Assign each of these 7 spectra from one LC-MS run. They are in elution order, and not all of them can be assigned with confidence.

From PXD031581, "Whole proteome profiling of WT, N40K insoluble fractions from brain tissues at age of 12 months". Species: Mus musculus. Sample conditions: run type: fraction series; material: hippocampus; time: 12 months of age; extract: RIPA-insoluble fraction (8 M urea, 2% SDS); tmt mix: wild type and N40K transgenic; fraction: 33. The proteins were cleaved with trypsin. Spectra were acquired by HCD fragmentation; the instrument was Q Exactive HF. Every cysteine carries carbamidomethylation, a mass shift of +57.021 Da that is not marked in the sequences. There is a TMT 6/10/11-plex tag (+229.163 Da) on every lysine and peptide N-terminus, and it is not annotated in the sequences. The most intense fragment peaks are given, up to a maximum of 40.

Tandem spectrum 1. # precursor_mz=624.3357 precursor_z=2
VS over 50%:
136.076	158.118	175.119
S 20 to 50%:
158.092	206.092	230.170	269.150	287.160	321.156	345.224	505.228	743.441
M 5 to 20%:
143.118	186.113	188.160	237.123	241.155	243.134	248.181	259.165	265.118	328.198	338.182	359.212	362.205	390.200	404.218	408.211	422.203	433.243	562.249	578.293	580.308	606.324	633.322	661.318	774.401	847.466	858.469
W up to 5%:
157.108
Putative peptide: CN[+0.9840]GVLEGIR (secure, 99%)
Observed mass: 1246.657 Da
Peak labels:
y1-H2O	157.108
y1-NH3	158.092
y1	175.119
tag ion	230.170
y3-NH3	328.198
y3	345.224
a1	362.205
b1	390.200
b2	505.228
b3	562.249
a4	633.322
b4	661.318
y7	743.441
b5	774.401
y8	858.469

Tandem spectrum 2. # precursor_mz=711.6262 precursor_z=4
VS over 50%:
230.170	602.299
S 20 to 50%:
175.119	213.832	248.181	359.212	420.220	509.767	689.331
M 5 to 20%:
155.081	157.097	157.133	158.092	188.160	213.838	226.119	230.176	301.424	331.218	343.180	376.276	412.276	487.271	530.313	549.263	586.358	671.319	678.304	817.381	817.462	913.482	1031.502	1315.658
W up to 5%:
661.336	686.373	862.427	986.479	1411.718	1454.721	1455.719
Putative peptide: EQDSPPMKPGALDAIREETGSR at M+1 (probable, 90%)
Observed mass: 2842.476 Da (M+1 peak)
Peak labels:
internal PG	155.081
y1-NH3	158.092
y1	175.119
internal PGA	226.119
tag ion	230.170
a1	331.218
b1	359.212
y4	420.220
b2	487.271
y9^2+	509.767
y5	549.263
internal PMK	586.358
b3	602.299
a4	661.336
b4-H2O	671.319
y6	678.304
b8^2+	686.373
b4	689.331
y7-NH3	817.381
y14-NH3	1454.721
y14-NH3 isotope	1455.719

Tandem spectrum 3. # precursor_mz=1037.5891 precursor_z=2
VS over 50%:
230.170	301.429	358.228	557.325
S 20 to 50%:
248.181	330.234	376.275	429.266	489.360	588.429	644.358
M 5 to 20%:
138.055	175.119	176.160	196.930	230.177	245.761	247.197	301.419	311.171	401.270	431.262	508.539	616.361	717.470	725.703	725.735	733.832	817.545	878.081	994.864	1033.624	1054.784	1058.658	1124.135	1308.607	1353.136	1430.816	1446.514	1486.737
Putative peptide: QAQSPGGVSSEVEVLK at M+1 (secure, 99%)
Observed mass: 2073.164 Da (M+1 peak)
Peak labels:
tag ion	230.170
internal PGGV	311.171
a1	330.234
b1	358.228
y1	376.275
a2	401.270
b2	429.266
y2	489.360
b3	557.325
y3	588.429
a4	616.361
b4	644.358
y4	717.470

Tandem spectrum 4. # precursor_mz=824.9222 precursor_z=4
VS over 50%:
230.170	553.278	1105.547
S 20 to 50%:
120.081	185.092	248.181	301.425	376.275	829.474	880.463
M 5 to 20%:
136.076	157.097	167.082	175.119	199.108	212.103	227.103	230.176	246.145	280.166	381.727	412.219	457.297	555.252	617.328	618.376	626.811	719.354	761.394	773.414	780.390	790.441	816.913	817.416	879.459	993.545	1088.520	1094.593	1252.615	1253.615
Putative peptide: RQFEAEDFPSLNPEYEREPNQNK at M+1 (probable, 85%)
Observed mass: 3295.660 Da (M+1 peak)
Peak labels:
F immonium	120.081
Y immonium	136.076
internal PS-CO	157.097
internal PS-H2O	167.082
internal PS	185.092
internal PE-CO	199.108
internal NP	212.103
internal PE	227.103
tag ion	230.170
y1	376.275
internal PSLN	412.219
b7^2+	553.278
y3	618.376
b8^2+	626.811
b4-NH3	773.414
b4	790.441
y11^2+	816.913
y11^2+ isotope	817.416
y5	829.474
b7-NH3	1088.520
b7	1105.547
b8	1252.615
y19^2+	1253.615

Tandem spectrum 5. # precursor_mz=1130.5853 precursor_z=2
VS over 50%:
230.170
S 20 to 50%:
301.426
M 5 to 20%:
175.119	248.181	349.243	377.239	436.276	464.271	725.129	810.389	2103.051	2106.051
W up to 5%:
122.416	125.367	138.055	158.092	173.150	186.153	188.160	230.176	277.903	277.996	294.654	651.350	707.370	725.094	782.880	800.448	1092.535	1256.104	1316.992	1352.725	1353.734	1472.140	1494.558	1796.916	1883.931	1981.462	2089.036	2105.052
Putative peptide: FSWGAEGQKPGFGYGGR at M+1 (uncertain, 60%); FSWGAEGQ[+0.9840]KPGFGYGGR (outside chance, 20%)
Observed mass: 2259.156 Da (M+1 peak)
Peak labels, assuming the first:
y1-NH3	158.092
y1	175.119
tag ion	230.170
a1	349.243
b1	377.239
a2	436.276
b2	464.271
b4	707.370
y8	810.389
b8	1092.535
y11	1352.725
y11 isotope	1353.734

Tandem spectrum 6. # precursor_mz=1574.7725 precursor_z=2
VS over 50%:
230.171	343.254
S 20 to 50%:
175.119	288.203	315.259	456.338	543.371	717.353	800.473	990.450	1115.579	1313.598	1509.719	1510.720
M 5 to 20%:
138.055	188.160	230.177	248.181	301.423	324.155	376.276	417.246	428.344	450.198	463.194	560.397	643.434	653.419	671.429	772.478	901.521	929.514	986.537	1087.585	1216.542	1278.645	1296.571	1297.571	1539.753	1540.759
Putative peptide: LLSQEEGEYFNVPVPPEGSEGNEELR at M+1 (probable, 90%)
Observed mass: 3147.530 Da (M+1 peak)
Peak labels:
y1	175.119
tag ion	230.171
y2	288.203
a1	315.259
internal PPE	324.155
b1	343.254
y3	417.246
a2	428.344
b2	456.338
b3	543.371
a4	643.434
b4-H2O	653.419
b4	671.429
y6	717.353
a5	772.478
b5	800.473
a6	901.521
b6	929.514
b7	986.537
y9	990.450
a8	1087.585
b8	1115.579
y11	1216.542
b9	1278.645
y12-NH3	1296.571
y12-NH3 isotope	1297.571
y12	1313.598
y14	1509.719
y14 isotope	1510.720
b11	1539.753
b11 isotope	1540.759

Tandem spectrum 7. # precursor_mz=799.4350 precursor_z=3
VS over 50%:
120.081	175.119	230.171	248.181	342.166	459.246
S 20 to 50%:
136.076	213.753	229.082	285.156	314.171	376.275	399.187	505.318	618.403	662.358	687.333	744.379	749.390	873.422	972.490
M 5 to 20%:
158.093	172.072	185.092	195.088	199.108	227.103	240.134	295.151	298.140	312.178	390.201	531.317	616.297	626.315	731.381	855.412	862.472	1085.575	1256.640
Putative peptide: MGLMSLTTNLYEGHIEK at M+1 (probable, 90%)
Observed mass: 2395.283 Da (M+1 peak)
Peak labels:
Y immonium	136.076
tag ion	230.171
y1	376.275
y2	505.318
b3	531.317
y3	618.403
b4	662.358
b5-H2O	731.381
b5	749.390
b6	862.472